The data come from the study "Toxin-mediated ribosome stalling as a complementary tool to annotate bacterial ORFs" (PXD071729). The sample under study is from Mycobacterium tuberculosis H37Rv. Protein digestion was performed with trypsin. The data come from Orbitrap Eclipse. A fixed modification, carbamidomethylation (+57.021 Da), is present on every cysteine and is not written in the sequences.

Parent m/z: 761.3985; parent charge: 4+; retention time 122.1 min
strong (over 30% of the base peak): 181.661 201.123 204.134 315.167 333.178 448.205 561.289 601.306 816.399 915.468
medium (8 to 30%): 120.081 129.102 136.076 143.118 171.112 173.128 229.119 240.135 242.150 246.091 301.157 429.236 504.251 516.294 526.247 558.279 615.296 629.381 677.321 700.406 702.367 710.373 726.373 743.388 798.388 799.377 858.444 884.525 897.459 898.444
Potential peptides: {"MNLGDLTNFVEKPLAAVSNIVNTPNSAGR": "60%"}
Neutral mass: 3041.565 Da
Peak assignments: 120.081 (imm(F)), 143.118 (int. LG-CO), 171.112 (int. LG), 201.123 (int. DL-CO), 229.119 (int. DL), 242.150 (int. AAV), 246.091 (b2), 301.157 (y6^2), 315.167 (int. SNI), 504.251 (y5), 601.306 (y6), 798.388 (y8-H2O), 799.377 (y8-NH3), 816.399 (y8), 897.459 (y9-H2O), 898.444 (y9-NH3), 915.468 (y9)